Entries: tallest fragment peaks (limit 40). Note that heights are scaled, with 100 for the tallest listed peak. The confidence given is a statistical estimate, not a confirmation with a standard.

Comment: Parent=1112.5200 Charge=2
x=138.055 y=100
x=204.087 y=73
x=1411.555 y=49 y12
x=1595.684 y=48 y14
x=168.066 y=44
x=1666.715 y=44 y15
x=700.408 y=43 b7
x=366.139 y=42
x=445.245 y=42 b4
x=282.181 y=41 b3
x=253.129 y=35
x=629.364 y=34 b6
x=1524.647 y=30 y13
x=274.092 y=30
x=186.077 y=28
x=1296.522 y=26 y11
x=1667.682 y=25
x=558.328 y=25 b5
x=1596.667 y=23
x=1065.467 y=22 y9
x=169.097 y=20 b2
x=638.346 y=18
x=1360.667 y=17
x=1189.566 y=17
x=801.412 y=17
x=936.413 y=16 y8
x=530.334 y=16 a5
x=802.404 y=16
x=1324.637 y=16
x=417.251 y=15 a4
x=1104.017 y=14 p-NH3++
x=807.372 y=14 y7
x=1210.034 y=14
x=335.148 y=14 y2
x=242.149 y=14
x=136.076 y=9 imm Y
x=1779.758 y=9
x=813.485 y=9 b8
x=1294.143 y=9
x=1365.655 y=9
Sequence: PALYLAALDC(cam)AEETNSAVC(cam)R
How sure: 0.99
Modifications: carbamidomethylation on C10 and carbamidomethylation on C19
Share of listed intensity explained: 49%
Protein match: Sulfhydryl oxidase 1 (QSOX1, O00391)
Position in protein: 92-111
Species: Homo sapiens
Observed mass: 2223.025 Da
Stretches of unproven order: P1-A2, C10-A11, T14-V18, C19-R20

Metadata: The sample under study is from Homo sapiens. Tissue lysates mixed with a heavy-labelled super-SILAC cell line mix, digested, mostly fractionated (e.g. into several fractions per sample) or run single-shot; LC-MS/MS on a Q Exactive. The proteins had been digested by trypsin. MS2 fragmentation method: HCD.